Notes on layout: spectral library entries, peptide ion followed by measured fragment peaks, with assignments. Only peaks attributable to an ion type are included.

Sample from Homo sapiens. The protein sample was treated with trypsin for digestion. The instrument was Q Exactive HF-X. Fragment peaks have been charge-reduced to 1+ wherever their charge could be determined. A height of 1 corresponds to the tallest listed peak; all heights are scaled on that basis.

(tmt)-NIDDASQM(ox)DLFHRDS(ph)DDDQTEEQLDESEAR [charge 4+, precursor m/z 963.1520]
BEGIN PEAKS
101.071 0.30 = immonium Q
102.055 0.19 = immonium E
110.071 0.23 = immonium H
175.119 0.41 = y1
230.171 0.42 = whole tag
231.098 0.14 = TE internal
246.156 0.59 = y2
344.213 0.21 = b1
457.298 0.18 = b2
462.231 0.46 = y4
572.325 0.43 = b3
591.274 0.78 = y5
687.352 1.00 = b4
706.302 0.90 = y6
758.389 0.66 = b5
819.386 0.71 = y7
827.411 0.28 = b6-H2O
845.422 0.39 = b6
929.434 0.14 = y8-H2O
930.419 0.23 = y8-NH3
947.445 0.44 = y8
955.468 0.15 = b7-H2O
973.481 0.22 = b7
1058.476 0.14 = y9-H2O
1076.487 0.44 = y9
1171.547 0.15 = b9-CH4SO
1205.530 0.31 = y10
1235.541 0.15 = b9
2202.957 0.14 = b17-H3PO4
2317.987 0.41 = b18-H3PO4
2351.964 0.17 = b18-CH4SO
2415.965 0.19 = b18
2446.055 0.16 = b19-H3PO4
END PEAKS
Assignment confidence: high, 95%
Other candidates: (tmt)-NIDDASQM(ox)DLFHRDSDDDQT(ph)EEQLDESEAR [very low, 5%]